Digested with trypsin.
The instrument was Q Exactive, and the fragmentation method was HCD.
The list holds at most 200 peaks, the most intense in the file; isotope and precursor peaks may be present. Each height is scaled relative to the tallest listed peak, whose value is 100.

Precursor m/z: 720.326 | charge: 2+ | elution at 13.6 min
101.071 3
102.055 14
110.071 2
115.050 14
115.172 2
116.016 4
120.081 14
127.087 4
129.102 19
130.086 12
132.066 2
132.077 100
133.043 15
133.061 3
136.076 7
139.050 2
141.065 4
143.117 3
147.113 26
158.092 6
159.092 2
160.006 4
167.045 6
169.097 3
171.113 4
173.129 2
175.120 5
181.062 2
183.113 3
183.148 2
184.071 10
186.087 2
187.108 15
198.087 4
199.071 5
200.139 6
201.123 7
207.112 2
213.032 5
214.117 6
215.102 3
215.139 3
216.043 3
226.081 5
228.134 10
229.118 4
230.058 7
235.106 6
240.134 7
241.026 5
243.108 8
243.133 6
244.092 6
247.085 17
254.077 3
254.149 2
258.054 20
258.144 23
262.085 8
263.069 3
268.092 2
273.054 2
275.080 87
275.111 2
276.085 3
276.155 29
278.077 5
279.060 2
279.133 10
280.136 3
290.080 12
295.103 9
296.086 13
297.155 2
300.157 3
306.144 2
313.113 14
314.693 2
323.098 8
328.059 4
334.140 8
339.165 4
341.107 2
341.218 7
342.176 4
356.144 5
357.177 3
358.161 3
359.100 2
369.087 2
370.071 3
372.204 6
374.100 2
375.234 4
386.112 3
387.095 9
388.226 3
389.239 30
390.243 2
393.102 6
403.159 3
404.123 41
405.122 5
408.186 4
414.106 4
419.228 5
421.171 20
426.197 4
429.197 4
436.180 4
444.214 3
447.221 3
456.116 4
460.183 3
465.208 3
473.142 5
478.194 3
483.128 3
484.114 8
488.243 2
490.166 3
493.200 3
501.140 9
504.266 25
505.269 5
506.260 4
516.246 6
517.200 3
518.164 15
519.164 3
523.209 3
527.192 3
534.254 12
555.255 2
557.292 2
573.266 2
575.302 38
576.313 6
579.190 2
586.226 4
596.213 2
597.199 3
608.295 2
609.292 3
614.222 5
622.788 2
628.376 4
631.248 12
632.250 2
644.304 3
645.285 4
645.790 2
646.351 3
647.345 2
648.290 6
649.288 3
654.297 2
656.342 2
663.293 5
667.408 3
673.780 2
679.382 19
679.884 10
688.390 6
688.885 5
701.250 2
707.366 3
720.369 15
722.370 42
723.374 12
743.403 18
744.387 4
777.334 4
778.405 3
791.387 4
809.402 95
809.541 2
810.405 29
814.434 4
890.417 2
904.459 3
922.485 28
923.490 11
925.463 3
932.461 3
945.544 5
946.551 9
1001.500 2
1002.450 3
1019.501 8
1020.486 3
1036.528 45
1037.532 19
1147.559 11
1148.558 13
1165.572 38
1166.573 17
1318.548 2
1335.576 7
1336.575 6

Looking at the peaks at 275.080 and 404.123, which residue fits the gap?
The residue matching the gap of 129.043 is glutamate (E), residue mass 129.043.

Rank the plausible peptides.
NC[+57.0215]ENLSFADIEK (confidence 99%)

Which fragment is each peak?
809.402 [y7], 275.080 [b2], 1036.528 [y9], 722.370 [y6], 404.123 [b3], 1165.572 [y10], 575.302 [y5], 389.239 [y3], 276.155 [y2], 810.405 [y7 M+1], 922.485 [y8], 147.113 [y1], 504.266 [y4], 258.144 [y2-H2O], 258.054 [b2-NH3], 421.171 [internal SFAD], 129.102 [y1-H2O], 1037.532 [y9 M+1], 1166.573 [y10 M+1], 247.085 [a2], 133.043 [imm(C(cam))], 518.164 [b4], 120.081 [imm(F)], 102.055 [imm(E)], 1148.558 [y10-H2O M+1], 290.080 [internal C[+57.0215]E], 723.374 [y6 M+1], 631.248 [b5], 130.086 [y1-NH3], 1147.559 [y10-H2O], 923.490 [y8 M+1], 228.134 [internal NL], 501.140 [b4-NH3], 387.095 [b3-NH3], 1019.501 [y9-NH3], 334.140 [internal FAD], 262.085 [internal C[+57.0215]E-CO], 201.123 [internal LS], 200.139 [internal NL-CO], 244.092 [internal EN], 243.133 [internal IE], 235.106 [internal SF], 614.222 [b5-NH3], 505.269 [y4 M+1], 405.122 [b3 M+1], 419.228 [internal LSFA], 226.081 [internal EN-H2O], 429.197 [internal ADIE], 791.387 [y7-H2O], 229.118 [internal DI], 339.165 [internal ENL-H2O], 386.112 [b3-H2O], 358.161 [internal DIE], 447.221 [internal FADI], 215.139 [internal IE-CO], 276.085 [b2 M+1], 183.113 [internal LS-H2O], 300.157 [internal ADI], 519.164 [b4 M+1], 357.177 [internal ENL], 701.250 [b6-NH3], 557.292 [y5-H2O], 173.129 [internal LS-CO], 306.144 [internal SFA], 207.112 [internal SF-CO], 390.243 [y3 M+1], 632.250 [b5 M+1], 654.297 [y11-H2O(2+)]

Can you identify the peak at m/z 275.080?
The annotation at m/z 275.080 is b2, which stands for the first 2 residues (NC), charge 1+.

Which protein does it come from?
Dihydrolipoyllysine-residue succinyltransferase component of 2-oxoglutarate dehydrogenase complex, mitochondrial (odhB, Q869Y7, Dictyostelium discoideum), residues 320 to 331.